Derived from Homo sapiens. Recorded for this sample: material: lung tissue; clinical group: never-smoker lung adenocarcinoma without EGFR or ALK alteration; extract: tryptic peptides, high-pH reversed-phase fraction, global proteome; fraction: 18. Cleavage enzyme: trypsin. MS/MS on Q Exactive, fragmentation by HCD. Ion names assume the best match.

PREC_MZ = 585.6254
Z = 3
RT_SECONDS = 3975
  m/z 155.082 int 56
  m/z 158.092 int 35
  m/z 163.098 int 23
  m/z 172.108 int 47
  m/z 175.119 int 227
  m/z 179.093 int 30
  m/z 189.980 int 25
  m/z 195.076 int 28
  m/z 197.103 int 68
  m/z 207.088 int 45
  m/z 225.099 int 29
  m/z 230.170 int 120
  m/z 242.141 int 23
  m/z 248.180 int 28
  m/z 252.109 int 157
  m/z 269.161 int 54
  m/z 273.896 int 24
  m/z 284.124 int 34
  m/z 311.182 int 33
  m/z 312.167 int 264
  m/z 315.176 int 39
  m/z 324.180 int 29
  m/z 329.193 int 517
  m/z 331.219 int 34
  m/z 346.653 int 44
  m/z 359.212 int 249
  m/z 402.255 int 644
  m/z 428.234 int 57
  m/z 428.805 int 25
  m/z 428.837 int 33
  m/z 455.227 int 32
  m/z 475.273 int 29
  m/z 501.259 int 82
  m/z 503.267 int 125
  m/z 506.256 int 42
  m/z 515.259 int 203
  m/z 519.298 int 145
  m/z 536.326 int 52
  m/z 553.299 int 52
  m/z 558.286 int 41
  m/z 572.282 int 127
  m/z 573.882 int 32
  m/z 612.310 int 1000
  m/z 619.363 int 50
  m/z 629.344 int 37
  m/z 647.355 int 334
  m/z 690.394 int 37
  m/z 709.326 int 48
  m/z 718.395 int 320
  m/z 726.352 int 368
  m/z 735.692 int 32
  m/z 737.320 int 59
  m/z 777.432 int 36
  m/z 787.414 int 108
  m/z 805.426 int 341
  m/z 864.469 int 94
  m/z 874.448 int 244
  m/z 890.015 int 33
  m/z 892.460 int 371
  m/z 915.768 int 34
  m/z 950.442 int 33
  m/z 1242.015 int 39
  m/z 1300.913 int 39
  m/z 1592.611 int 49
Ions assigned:
175.119	y1 +R
329.193	y3 +PG
515.259	y5 +GE
612.310	y6 +P
726.352	y7 +N
950.442	y9 +SH
519.298	b3 +[TMT6plex]-STT
647.355	b4 +Q
718.395	b5 +A
805.426	b6 +S
892.460	b7 +S
572.282	b9++ +HN
158.092	y1-NH3
311.182	y3-H2O
312.167	y3-NH3
709.326	y7-NH3
629.344	b4-H2O
787.414	b6-H2O
874.448	b7-H2O
506.256	b8-H2O++
619.363	a4
690.394	a5
777.432	a6
155.082	int(PG)
197.103	int(SH-CO)
207.088	int(SH-H2O)
225.099	int(SH)
252.109	int(HN)
284.124	int(PGE)
230.170	intact tag
Best match: [TMT6plex]-STTQASSHNPGEPGR
Confidence in the match: 0.99
Formula: C68[13C]4H116N23[15N]O27
Monoisotopic mass: 1753.8546 Da
Explained intensity: 71%
From protein: Specifically androgen-regulated gene protein (SARG, Q9BW04)
Protein positions: 149-163
Organism: Homo sapiens
Observed mass: 1753.854 Da
Order not shown by the fragments: S1-T3, G11-E12, P13-G14